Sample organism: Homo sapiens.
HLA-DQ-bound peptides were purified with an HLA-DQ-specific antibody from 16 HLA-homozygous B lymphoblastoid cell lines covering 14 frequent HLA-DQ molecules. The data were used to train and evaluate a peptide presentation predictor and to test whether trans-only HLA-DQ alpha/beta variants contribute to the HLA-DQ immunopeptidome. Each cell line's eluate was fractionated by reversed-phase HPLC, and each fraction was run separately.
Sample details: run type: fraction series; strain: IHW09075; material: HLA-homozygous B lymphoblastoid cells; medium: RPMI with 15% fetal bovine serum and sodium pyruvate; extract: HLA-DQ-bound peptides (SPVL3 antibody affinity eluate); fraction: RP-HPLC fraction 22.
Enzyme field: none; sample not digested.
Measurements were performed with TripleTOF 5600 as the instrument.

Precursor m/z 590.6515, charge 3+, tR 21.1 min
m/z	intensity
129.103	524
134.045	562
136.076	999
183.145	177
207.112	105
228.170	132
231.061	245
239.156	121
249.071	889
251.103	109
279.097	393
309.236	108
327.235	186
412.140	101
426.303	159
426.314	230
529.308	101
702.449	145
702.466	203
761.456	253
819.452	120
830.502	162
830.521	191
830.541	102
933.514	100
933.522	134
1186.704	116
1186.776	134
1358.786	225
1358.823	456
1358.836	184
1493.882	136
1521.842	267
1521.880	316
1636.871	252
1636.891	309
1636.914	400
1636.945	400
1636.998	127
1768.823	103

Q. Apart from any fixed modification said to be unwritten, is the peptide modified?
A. Negative.

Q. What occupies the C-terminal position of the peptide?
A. D = aspartate.

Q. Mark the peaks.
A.
136.076 immonium Y
249.071 y2
134.045 y1
279.097 int(YD)
1521.880 b13
1636.891 b14
761.456 b13²⁺
231.061 y2-H2O
1358.786 b12
830.521 b7
327.235 b3
426.303 b4
702.449 b6
1493.882 a13
228.170 b2
1186.704 b10
251.103 int(YD-CO)
309.236 b3-H2O
412.140 y3

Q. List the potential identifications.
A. KVVVYLQKLDTAYDD [99%]